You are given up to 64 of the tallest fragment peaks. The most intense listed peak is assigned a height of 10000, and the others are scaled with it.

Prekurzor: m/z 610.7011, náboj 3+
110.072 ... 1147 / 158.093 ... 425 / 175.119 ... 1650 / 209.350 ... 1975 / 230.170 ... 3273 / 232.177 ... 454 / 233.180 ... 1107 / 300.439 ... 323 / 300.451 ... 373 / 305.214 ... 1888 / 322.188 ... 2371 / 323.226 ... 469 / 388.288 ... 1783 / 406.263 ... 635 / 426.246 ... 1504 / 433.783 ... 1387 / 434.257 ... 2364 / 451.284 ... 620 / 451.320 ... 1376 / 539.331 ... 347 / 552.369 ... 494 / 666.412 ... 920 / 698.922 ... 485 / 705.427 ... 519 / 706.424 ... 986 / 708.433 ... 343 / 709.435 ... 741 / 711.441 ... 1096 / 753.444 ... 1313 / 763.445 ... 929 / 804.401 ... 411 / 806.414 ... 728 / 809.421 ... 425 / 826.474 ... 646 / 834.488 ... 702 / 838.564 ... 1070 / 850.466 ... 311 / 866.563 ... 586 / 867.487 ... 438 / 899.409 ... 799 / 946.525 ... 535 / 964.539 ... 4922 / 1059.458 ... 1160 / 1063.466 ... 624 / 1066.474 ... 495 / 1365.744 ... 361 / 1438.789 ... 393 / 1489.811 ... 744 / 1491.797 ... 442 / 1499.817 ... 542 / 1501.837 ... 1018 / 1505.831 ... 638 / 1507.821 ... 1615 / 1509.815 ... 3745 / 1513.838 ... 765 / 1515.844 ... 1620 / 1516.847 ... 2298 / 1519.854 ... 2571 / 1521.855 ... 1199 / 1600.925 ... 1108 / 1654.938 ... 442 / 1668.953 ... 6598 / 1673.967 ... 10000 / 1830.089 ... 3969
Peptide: [TMTpro]-EK[TMTpro]PNSGGTK[TMTpro] (prob. 99%)
Mods: a TMTpro tag on the N-terminus, a TMTpro tag on K2 and a TMTpro tag on K9; Mass error: -0.8 ppm; Matched intensity: 29%; Bonds covered: 7 of 8; Protein's organism: Homo sapiens; Order not shown by the fragments: none
Fragment ions: intact tag at 305.21, y7^3 at 322.19, a1 at 406.26, b2^2 at 433.78, b1 at 434.26, y1 at 451.32, b4^2 at 539.33, y2 at 552.37, y4 at 666.41, y8^2 at 698.92, y5 at 753.44, a2 at 838.56, y6-17 at 850.47, b2 at 866.56, y6 at 867.49, y7-18 at 946.53, y7 at 964.54, prec at 1830.09

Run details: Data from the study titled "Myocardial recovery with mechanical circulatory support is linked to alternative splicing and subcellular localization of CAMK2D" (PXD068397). The material is from Homo sapiens. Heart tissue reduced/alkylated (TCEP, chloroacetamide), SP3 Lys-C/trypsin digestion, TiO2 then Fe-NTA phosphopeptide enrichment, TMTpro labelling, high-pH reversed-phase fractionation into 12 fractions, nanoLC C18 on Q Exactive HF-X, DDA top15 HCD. Proteins were subjected to digestion with trypsin. Instrument for these spectra: Q Exactive HF-X. The software merged each recognised isotope cluster into one peak at charge 1.